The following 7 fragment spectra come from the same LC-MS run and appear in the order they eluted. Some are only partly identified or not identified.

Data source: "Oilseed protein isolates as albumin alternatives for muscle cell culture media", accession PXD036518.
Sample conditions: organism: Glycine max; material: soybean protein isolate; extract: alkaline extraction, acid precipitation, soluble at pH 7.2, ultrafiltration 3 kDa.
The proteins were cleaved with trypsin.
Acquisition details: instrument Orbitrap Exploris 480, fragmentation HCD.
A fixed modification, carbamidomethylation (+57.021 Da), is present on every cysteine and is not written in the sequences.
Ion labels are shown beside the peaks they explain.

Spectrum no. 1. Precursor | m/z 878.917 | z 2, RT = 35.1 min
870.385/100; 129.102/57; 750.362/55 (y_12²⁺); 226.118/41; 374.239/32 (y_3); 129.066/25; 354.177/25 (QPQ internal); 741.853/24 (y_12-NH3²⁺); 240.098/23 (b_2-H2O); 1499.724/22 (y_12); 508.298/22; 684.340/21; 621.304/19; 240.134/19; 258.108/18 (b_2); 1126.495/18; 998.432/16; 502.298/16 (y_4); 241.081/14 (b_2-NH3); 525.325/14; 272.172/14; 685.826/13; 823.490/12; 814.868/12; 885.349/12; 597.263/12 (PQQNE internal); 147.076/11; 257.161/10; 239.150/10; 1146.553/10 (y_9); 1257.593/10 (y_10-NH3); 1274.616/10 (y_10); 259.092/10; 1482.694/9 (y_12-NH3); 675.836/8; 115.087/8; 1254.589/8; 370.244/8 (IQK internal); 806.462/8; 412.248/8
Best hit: EQPQQNECQIQKLN
How sure: good
Not ruled out: nothing close
Chemical formula: C71H117N23O27S | Observed mass: 1755.819 Da

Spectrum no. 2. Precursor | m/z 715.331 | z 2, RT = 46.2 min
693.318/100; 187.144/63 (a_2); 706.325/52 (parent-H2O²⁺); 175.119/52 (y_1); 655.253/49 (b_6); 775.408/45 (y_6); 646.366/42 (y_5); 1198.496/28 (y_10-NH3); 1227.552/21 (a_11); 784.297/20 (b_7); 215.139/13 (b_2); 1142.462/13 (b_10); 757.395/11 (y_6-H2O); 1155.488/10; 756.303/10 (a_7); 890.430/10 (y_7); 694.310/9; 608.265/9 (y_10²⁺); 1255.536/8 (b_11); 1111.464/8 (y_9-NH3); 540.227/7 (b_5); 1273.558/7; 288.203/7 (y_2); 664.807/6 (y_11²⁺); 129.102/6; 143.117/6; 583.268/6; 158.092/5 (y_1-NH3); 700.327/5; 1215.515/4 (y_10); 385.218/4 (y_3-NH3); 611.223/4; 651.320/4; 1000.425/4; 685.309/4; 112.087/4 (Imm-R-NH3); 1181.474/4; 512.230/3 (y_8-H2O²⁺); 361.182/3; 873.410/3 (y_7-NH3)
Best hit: TISSEDEPFNLR + a sodium ion in place of a proton (+21.982 Da) (site open)
How sure: good
Not ruled out: nothing close
Observed mass: 1428.647 Da

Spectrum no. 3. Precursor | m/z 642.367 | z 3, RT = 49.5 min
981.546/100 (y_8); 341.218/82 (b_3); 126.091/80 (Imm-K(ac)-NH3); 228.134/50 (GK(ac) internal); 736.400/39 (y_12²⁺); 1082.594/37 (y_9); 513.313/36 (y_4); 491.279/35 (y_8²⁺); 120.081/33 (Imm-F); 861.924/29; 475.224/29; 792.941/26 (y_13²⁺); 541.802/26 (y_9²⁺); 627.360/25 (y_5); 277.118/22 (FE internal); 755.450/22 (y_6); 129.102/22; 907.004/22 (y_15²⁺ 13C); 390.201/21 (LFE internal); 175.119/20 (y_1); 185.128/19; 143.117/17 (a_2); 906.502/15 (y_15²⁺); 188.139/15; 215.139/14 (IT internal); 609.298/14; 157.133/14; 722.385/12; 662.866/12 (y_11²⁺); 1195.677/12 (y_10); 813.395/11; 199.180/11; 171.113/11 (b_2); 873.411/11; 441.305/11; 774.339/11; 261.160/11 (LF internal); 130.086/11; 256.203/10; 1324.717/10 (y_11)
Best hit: LGK(ac)LFEITPEKNPQLR
How sure: good
Not ruled out: nothing close
Chemical formula: C88H145N23O25 | Observed mass: 1924.079 Da

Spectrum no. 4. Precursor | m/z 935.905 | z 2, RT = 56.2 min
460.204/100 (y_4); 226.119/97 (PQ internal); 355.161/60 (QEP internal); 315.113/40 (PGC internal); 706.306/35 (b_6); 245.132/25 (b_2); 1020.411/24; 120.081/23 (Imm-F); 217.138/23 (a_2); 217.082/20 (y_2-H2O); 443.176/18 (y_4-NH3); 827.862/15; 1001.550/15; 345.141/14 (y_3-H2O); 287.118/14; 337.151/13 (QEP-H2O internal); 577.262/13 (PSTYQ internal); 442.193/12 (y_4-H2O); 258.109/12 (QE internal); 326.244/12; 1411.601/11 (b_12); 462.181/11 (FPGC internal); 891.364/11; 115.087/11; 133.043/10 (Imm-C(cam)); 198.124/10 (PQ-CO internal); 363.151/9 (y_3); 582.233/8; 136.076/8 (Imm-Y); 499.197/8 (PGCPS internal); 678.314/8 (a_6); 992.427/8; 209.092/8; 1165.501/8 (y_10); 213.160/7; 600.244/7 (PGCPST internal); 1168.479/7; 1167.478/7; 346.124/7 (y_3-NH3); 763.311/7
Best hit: MIFPGCPSTYQEPQES
How sure: good
Not ruled out: nothing close
Chemical formula: C81H119N19O28S2 | Observed mass: 1869.795 Da

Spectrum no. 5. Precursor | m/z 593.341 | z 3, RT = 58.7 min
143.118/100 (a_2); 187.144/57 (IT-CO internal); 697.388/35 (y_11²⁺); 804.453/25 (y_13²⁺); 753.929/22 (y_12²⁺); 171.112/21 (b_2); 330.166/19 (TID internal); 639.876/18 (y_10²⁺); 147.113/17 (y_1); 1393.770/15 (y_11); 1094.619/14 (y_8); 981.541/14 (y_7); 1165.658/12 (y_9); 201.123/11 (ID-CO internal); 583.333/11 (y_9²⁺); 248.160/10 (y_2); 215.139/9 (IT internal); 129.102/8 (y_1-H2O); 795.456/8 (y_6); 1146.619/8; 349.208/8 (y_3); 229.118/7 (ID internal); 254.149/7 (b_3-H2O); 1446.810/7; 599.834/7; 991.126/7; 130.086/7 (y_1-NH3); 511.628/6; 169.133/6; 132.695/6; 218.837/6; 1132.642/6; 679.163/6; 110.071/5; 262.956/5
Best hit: GITIDIALWK(me3)FETTK
How sure: good
Not ruled out: nothing close
Chemical formula: C85H136N18O23 | Observed mass: 1777.001 Da

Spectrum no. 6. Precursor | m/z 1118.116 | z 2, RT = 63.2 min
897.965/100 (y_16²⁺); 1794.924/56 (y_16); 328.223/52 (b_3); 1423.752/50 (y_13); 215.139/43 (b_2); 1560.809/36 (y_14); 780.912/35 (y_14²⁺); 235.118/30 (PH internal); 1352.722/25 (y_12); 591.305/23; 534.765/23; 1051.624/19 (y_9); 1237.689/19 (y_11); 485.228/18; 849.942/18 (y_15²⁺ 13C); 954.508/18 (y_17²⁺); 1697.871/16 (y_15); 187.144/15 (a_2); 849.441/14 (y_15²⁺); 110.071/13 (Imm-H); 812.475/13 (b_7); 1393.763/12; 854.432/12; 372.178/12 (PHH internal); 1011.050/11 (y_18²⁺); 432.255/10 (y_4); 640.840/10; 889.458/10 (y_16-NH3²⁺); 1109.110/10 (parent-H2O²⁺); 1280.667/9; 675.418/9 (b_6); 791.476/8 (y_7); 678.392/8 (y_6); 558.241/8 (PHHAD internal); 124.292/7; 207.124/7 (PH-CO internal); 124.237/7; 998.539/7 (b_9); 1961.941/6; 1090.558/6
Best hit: TILLPHHADADFLLFVLSGR
How sure: firm
Not ruled out: nothing close
Chemical formula: C105H163N27O27 | Observed mass: 2234.217 Da

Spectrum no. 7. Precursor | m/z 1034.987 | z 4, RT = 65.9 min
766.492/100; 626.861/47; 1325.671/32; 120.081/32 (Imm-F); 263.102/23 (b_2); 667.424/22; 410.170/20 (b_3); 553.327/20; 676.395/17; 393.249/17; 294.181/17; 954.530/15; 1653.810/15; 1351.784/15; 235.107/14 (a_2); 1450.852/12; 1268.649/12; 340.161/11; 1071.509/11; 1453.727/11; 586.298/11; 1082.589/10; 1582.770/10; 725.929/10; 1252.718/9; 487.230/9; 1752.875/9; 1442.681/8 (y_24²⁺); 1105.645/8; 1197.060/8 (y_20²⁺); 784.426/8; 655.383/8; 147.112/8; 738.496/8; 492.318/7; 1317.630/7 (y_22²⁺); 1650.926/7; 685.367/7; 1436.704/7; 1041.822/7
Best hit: DFFLSSTQAQQSYLQGFSHNILETSFHSEFEEINR
How sure: tentative
Not ruled out: nothing close
Observed mass: 4135.919 Da